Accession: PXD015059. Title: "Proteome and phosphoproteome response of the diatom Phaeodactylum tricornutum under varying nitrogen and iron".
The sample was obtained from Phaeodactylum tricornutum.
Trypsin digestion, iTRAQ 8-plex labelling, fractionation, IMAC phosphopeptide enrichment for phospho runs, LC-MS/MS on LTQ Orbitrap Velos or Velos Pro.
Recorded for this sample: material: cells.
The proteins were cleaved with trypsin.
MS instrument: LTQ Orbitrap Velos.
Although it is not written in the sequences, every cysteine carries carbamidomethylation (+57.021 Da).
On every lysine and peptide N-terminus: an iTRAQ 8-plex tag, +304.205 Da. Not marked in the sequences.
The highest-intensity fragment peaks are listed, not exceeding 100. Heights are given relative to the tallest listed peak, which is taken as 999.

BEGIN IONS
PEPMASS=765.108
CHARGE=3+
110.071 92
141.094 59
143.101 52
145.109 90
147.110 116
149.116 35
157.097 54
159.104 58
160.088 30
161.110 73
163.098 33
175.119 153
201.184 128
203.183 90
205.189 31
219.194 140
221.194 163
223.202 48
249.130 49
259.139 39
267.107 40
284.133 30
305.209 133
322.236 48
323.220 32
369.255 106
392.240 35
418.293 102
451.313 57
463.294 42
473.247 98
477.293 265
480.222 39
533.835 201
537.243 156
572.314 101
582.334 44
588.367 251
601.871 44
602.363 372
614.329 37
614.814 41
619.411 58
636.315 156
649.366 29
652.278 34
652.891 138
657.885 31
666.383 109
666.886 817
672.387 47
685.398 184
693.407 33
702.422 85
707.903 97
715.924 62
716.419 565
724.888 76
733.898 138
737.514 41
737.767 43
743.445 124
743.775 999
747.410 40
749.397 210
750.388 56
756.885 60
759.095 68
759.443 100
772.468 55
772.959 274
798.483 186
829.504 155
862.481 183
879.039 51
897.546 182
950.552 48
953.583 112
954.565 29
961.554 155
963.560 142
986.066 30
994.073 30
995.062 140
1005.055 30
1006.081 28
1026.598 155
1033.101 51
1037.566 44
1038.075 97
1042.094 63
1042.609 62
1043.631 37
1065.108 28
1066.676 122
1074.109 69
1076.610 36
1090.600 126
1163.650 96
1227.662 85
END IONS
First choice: KSEIHEVILVGGM[Oxidation]TR - confident
Mods: oxidation on M13 | Molecular formula: C86[13C]14H173N27[15N]2O29S | Intensity explained: 62% | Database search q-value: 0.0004 | Protein's organism: Phaeodactylum tricornutum
Peak assignments:
  175.119 y1
  480.222 y4
  537.243 y5
  636.315 y6
  749.397 y7
  862.481 y8
  961.554 y9
  1090.600 y10
  1227.662 y11
  614.329 y11²⁺
  737.514 b1
  369.255 b1²⁺
  953.583 b3
  477.293 b3²⁺
  1066.676 b4
  533.835 b4²⁺
  602.363 b5²⁺
  666.886 b6²⁺
  716.419 b7²⁺
  772.959 b8²⁺
  829.504 b9²⁺
  879.039 b10²⁺
  259.139 y2-NH3
  473.247 y5-CH4SO
  572.314 y6-CH4SO
  685.398 y7-CH4SO
  798.483 y8-CH4SO
  897.546 y9-CH4SO
  1163.650 y11-CH4SO
  657.885 b6-H2O²⁺
  707.903 b7-NH3²⁺
  743.775 parent-CH4SO³⁺
  759.095 parent-H2O³⁺
  759.443 parent-NH3³⁺
  157.097 internal-VG
  267.107 internal-HE
  110.071 immonium H
  305.209 cleaved tag